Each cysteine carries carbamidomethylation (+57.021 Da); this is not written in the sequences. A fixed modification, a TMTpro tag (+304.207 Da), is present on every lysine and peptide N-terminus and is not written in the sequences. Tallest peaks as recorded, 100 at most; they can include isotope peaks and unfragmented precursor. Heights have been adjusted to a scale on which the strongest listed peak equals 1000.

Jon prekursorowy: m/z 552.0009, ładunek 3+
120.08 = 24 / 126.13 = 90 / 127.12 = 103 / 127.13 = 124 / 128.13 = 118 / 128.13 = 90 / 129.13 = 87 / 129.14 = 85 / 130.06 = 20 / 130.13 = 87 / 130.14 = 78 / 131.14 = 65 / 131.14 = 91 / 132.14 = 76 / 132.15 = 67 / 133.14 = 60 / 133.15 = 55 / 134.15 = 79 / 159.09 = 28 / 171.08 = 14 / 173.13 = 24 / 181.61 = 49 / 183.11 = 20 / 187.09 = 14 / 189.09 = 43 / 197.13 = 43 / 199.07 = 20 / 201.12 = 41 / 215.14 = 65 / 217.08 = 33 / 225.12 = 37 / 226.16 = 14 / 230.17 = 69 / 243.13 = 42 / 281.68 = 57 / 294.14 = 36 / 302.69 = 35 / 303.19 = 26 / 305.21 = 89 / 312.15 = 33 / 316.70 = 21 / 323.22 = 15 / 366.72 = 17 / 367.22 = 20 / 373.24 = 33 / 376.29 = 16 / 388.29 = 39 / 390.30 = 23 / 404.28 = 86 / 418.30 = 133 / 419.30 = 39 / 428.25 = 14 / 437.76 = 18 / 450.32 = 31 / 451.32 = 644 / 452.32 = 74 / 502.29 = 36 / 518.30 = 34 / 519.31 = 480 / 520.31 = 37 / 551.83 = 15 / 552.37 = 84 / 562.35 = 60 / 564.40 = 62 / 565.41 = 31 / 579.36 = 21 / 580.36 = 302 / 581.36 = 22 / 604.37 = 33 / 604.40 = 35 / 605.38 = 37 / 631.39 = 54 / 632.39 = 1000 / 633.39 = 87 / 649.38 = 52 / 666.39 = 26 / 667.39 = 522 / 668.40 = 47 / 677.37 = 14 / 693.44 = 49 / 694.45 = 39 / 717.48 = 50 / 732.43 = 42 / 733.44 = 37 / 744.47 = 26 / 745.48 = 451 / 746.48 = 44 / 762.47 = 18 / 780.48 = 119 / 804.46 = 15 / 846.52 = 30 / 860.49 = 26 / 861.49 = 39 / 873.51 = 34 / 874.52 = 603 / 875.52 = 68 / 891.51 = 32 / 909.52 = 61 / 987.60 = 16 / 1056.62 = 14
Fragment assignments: y(1) +K 451.32 | y(1)²⁺ 226.16 | y(2) +E 580.36 | y(3) +S 667.39 | y(4) +L 780.48 | y(5) +E 909.52 | b(1) +V 404.28 | b(2) +D 519.31 | b(3) +L 632.39 | b(4) +I 745.48 | b(5) +E 874.52 | b(6) +L 987.60 | y(2)-H2O 562.35 | y(2)-H2O²⁺ 281.68 | y(3)-H2O 649.38 | y(4)-H2O 762.47 | y(5)-H2O 891.51 | b(7)-H2O 1056.62 | a(1) 376.29 | a(3) 604.40 | a(4) 717.48 | a(5) 846.52 | internal LS-CO 173.13 | internal LS-H2O 183.11 | internal SE-CO 189.09 | internal SE-H2O 199.07 | internal LS 201.12 | internal IE-CO 215.14 | internal SE 217.08 | internal IE-H2O 225.12 | internal IE 243.13 | whole tag 305.21 | tag reporter 126.13 | tag reporter 127.12 | tag reporter 127.13 | tag reporter 128.13 | tag reporter 128.13 | tag reporter 129.13 | tag reporter 129.14 | tag reporter 130.13 | tag reporter 130.14 | tag reporter 131.14 | tag reporter 131.14 | tag reporter 132.14 | tag reporter 132.15 | tag reporter 133.14 | tag reporter 133.15 | tag reporter 134.15 | y(1) isotope 452.32 | b(2) isotope 520.31 | y(2) isotope 581.36 | b(3) isotope 633.39 | y(3) isotope 668.40 | b(4) isotope 746.48 | b(5) isotope 875.52
Rank 1: VDLIELSEK (confident, 99%)
Explained intensity: 82%
Cleavages seen: 8 of 8
From protein: Protein virilizer homolog (VIRMA, Q69YN4)

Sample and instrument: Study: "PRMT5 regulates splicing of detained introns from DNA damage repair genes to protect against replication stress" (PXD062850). The sample was prepared from Homo sapiens. Conditions of this sample: material: Merkel cell carcinoma cells. Protease: trypsin. Fragment spectra were generated by HCD and measured on Orbitrap Eclipse.